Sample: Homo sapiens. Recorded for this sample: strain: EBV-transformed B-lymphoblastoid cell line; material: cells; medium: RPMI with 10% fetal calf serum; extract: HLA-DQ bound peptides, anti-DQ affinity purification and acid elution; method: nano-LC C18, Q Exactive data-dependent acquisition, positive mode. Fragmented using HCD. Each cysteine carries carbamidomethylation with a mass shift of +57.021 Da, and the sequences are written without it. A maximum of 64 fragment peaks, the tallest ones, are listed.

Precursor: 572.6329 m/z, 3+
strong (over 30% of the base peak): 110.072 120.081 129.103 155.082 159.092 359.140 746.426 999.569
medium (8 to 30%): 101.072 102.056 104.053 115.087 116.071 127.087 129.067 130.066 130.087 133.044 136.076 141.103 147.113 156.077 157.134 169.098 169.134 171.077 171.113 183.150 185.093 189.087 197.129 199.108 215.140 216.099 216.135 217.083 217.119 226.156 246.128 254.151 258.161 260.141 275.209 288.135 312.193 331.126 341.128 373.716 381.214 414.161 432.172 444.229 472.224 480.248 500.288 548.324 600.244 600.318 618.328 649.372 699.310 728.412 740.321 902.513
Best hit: TDNTWVPGVPTCIKK (secure, 99%)
Mods: only the fixed ones; Formula: C76H122N20O23S; Calculated monoisotopic mass: 1714.8712 Da; Error: +3.3 ppm; Protein match: Complement receptor type 2 (CR2, P20023); Protein's organism: Homo sapiens; Precursor neutral mass: 1714.877 Da; Order not shown by the fragments: T1-D2, W5-V6, G8-V9, C12-I13
Fragment matches: 129.10 (y_1-H2O) | 130.09 (y_1-NH3) | 133.04 (immonium C(cam)) | 147.11 (y_1) | 159.09 (immonium W) | 189.09 (a_2) | 217.08 (b_2) | 254.15 (int. VPG) | 275.21 (y_2) | 331.13 (b_3) | 341.13 (int. PTC-H2O) | 359.14 (int. PTC) | 373.72 (y_6 2+) | 414.16 (b_4-H2O) | 432.17 (b_4) | 472.22 (int. PTCI) | 500.29 (y_9 2+) | 548.32 (y_4) | 600.24 (b_5-H2O) | 600.32 (int. PTCIK) | 649.37 (y_5) | 699.31 (b_6-H2O) | 728.41 (y_6-H2O) | 746.43 (y_6) | 902.51 (y_8) | 999.57 (y_9)